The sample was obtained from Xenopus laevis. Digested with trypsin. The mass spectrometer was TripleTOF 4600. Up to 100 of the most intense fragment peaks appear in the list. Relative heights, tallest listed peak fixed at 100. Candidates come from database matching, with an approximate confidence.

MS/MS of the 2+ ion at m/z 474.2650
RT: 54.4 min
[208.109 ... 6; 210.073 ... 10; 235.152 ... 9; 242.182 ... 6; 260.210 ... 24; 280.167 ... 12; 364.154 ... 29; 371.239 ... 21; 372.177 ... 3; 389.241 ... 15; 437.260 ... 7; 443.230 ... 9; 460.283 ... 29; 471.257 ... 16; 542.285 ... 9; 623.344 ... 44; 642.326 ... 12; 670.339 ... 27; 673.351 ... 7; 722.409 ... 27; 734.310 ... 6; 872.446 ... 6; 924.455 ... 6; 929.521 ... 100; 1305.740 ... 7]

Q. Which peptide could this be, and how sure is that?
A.
* QPVYAELK	0.99

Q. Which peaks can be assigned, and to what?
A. 208.11 b2-H2O, 389.24 y3, 460.28 y4, 623.34 y5, 673.35 int. PVYAEL, 722.41 y6

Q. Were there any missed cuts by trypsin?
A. The peptide contains none.